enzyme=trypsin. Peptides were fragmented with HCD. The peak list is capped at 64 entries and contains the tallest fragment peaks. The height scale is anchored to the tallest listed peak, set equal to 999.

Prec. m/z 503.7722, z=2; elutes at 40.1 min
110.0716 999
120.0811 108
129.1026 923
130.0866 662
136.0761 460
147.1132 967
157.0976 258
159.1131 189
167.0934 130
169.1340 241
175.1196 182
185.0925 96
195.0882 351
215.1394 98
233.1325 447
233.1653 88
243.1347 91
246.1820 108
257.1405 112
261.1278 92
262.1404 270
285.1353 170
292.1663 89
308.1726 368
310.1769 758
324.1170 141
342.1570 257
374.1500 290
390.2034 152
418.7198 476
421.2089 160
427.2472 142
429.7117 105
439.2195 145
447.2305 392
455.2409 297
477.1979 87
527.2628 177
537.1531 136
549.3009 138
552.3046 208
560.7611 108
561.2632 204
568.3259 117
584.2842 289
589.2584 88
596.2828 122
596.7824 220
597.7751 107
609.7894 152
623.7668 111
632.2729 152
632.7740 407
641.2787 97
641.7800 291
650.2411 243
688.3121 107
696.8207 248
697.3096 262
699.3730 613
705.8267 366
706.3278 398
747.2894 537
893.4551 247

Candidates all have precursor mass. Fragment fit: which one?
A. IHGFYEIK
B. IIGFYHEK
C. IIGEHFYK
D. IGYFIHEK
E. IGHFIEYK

Candidate E, IGHFIEYK. Matching the b and y ions to the spectrum gives 7 for A, 3 for B, 4 for C, 4 for D and 11 for E.

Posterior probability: 0.99
Peaks accounted for:
  110.0716 immonium H
  120.0811 immonium F
  129.1026 y1-H2O+
  130.0866 y1-NH3+
  136.0761 immonium Y
  147.1132 y1+
  167.0934 internal-GH-CO
  195.0882 internal-GH
  215.1394 internal-IE-CO
  243.1347 internal-IE
  257.1405 internal-HF-CO
  285.1353 internal-HF
  292.1663 y2-H2O+
  308.1726 b3+
  310.1769 y2+
  342.1570 internal-GHF
  390.2034 internal-FIE
  418.7198 y6++
  421.2089 y3-H2O+
  427.2472 a4+
  439.2195 y3+
  447.2305 y7++
  455.2409 b4+
  527.2628 internal-HFIE
  552.3046 y4+
  568.3259 b5+
  699.3730 y5+
  893.4551 y7+